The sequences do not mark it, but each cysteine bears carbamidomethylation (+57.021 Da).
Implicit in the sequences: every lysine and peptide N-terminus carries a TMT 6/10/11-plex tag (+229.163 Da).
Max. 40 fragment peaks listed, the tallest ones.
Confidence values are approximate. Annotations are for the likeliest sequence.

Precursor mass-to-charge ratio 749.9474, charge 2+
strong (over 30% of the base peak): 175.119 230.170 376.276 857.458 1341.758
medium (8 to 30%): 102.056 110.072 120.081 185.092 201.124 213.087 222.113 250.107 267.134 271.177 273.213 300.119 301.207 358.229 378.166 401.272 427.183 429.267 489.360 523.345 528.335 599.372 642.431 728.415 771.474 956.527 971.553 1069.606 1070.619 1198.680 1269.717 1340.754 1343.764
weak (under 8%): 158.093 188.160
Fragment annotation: 175.119: y1; 642.431: y6; 771.474: y7; 971.553: y9; 1070.619: y10; 1198.680: y12; 301.207: b1; 358.229: b2; 429.267: b3; 528.335: b4; 599.372: b5; 728.415: b6; 857.458: b7; 956.527: b8; 1069.606: b9; 158.093: y1-NH3; 271.177: y2-NH3; 273.213: a1; 401.272: a3; 102.056: Imm-E; 230.170: tag ion
Interpretation: AGAVAEEVLAAIR
Estimated probability: 99%
Formula: C63[13C]4H116N17[15N]O20

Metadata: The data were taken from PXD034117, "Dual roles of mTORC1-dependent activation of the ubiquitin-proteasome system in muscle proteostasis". Taxonomy: Mus musculus. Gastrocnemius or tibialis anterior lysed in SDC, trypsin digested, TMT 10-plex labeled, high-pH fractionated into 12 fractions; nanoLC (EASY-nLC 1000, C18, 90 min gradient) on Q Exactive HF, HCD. Sample details: material: skeletal muscle. The sample was digested using trypsin. The spectra were recorded on Q Exactive HF.